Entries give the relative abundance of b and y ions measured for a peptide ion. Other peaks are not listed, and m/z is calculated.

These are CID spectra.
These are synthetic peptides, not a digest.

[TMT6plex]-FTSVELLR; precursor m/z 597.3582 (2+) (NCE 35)
175.119 <100> (y1)
288.203 <20> (y2)
377.239 <140> (b1)
401.287 <390> (y3)
478.286 <80> (b2)
530.330 <30> (y4)
565.318 <100> (b3)
629.398 <40> (y5)
664.387 <170> (b4)
716.430 <130> (y6)
793.429 <1000> (b5)
817.478 <370> (y7)
906.513 <620> (b6)
1019.597 <300> (b7)

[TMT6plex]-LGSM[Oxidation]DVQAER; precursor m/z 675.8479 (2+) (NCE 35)
304.162 <10> (y2)
343.254 <100> (b1)
375.199 <30> (y3)
400.276 <30> (b2)
487.308 <40> (b3)
503.257 <30> (y4)
602.326 <1000> (y5)
717.353 <30> (y6)
749.370 <550> (b5)
848.439 <70> (b6)
951.420 <20> (y8)
976.497 <70> (b7)
1008.441 <130> (y9)
1047.534 <40> (b8)
1176.577 <140> (b9)

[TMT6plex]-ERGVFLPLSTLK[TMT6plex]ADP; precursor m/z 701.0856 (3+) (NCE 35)
466.282 <400> (b6 2+)
515.314 <600> (b2)
571.350 <800> (b8 2+)
614.866 <600> (b9 2+)
659.393 <400> (y4)
665.390 <600> (b10 2+)
671.404 <200> (b4)
900.561 <400> (b12 2+)
931.556 <400> (b6)
936.080 <200> (b13 2+)
960.556 <200> (y7)
993.593 <1000> (b14 2+)

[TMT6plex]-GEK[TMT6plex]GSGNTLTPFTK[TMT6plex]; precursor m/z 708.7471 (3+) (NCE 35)
312.700 <20> (y3 2+)
361.226 <60> (y4 2+)
376.276 <180> (y1)
387.250 <20> (b3 2+)
411.750 <20> (y5 2+)
415.760 <20> (b4 2+)
416.234 <40> (b2)
459.276 <50> (b5 2+)
477.323 <170> (y2)
487.787 <40> (b6 2+)
544.809 <130> (b7 2+)
575.837 <20> (y8 2+)
595.333 <370> (b8 2+)
604.348 <30> (y9 2+)
624.392 <120> (y3)
647.864 <20> (y10 2+)
651.875 <1000> (b9 2+)
676.375 <330> (y11 2+)
702.398 <80> (b10 2+)
721.445 <990> (y4)
750.925 <20> (b11 2+)
773.492 <10> (b3)
822.492 <330> (y5)
824.459 <80> (b12 2+)
830.514 <20> (b4)
855.004 <50> (y12 2+)
874.983 <60> (b13 2+)
917.546 <20> (b5)
919.525 <10> (y13 2+)
935.576 <70> (y6)
974.567 <80> (b6)
1036.624 <20> (y7)
1088.610 <20> (b7)
1189.658 <20> (b8)
1302.742 <30> (b9)
1403.789 <60> (b10)

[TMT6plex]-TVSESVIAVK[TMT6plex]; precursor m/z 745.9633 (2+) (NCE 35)
331.218 <370> (b1)
376.276 <940> (y1)
430.286 <330> (b2)
475.344 <670> (y2)
487.808 <10> (y7 2+)
517.318 <250> (b3)
546.381 <1000> (y3)
646.361 <600> (b4)
659.465 <940> (y4)
733.393 <270> (b5)
758.534 <260> (y5)
832.461 <880> (b6)
845.566 <690> (y6)
945.545 <910> (b7)
974.608 <240> (y7)
1016.583 <870> (b8)
1061.640 <670> (y8)
1115.651 <490> (b9)
1160.709 <350> (y9)